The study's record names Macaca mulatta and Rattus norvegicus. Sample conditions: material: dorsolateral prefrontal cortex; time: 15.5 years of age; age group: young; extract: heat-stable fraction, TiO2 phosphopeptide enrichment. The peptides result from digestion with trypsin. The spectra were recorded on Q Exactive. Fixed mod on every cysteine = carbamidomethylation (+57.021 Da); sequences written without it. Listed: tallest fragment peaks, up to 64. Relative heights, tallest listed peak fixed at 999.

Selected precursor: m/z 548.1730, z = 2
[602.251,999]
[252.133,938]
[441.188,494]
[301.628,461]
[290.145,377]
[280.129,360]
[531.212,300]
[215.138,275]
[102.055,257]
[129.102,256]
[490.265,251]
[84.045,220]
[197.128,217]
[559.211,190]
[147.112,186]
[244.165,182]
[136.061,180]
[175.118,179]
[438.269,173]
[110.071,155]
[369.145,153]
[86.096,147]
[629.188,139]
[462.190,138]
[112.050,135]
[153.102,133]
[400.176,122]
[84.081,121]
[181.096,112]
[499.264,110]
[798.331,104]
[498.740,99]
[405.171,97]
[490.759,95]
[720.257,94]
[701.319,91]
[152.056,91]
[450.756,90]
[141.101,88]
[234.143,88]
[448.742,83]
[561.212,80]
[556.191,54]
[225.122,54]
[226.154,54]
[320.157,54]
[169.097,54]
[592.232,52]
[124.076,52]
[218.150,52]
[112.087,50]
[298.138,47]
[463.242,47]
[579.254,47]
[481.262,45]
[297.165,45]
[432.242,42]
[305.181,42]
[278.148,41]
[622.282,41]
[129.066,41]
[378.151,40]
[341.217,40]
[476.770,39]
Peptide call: ES[+79.9663]VAS[+79.9663]GDDR
Match confidence: very high
Formula: C35H60N12O24P2; Theoretical neutral mass: 1094.3319 Da; Error: -0.4 ppm; Share of listed intensity explained: 33%; Cleavages seen: 5 of 8; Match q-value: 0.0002; Precursor neutral mass: 1094.331 Da; Order taken from the database: E1-A4
Labelled peaks: 84.045 [imm. E-H2O], 102.055 [a(1)], 112.087 [imm. R-NH3], 175.118 [y(1)], 290.145 [y(2)], 298.138 [b(3)-H3PO4], 301.628 [y(6)-H3PO4++], 405.171 [y(3)], 462.190 [y(4)], 531.212 [y(5)-H3PO4], 602.251 [y(6)-H3PO4], 629.188 [y(5)], 701.319 [y(7)-H3PO4]